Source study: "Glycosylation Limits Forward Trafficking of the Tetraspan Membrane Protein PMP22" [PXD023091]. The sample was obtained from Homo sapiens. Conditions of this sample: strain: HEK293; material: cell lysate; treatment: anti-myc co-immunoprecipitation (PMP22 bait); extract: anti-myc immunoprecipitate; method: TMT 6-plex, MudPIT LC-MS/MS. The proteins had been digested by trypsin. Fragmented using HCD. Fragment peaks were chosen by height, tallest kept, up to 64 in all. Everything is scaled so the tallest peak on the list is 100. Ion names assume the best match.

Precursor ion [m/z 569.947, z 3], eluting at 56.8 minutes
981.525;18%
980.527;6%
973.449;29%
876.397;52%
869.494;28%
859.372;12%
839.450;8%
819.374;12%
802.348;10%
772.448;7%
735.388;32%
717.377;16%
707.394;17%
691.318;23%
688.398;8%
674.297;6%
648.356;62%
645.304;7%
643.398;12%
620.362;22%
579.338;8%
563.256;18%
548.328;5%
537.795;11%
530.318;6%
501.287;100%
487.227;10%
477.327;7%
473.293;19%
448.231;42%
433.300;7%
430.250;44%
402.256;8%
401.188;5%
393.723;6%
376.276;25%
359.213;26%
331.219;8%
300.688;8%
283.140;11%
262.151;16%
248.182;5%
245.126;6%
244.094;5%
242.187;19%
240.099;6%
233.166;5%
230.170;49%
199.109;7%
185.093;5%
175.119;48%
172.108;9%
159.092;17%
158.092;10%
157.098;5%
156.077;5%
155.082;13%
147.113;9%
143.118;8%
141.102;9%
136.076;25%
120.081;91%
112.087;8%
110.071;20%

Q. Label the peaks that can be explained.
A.
175.119 → y1
262.151 → y2
448.231 → y3
563.256 → y4
691.318 → y5
819.374 → y6
876.397 → y7
973.449 → y8
487.227 → y8(2+)
359.213 → b1
430.250 → b2
501.287 → b3
648.356 → b4
735.388 → b5
158.092 → y1-NH3
245.126 → y2-NH3
802.348 → y6-NH3
401.188 → y6-H2O(2+)
859.372 → y7-NH3
717.377 → b5-H2O
331.219 → a1
402.256 → a2
473.293 → a3
620.362 → a4
707.394 → a5
155.082 → int. PG
157.098 → int. SP-CO
185.093 → int. SP
244.094 → int. QD
283.140 → int. PGQ
112.087 → Imm-R-NH3
120.081 → Imm-F
159.092 → Imm-W
230.170 → intact tag

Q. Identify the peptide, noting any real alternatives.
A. [TMT6plex]-EAAFSPGQQDWSR [99%]

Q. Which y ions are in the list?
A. y1, y2, y3, y4, y5, y6, y7 and y8.

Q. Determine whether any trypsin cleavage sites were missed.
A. No.

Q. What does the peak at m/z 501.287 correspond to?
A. The peak at m/z 501.287 comes from b3, that is, the first 3 residues (EAA), charge 1+.

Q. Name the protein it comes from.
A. 182 kDa tankyrase-1-binding protein (TNKS1BP1, Q9C0C2), residues 1099 to 1111.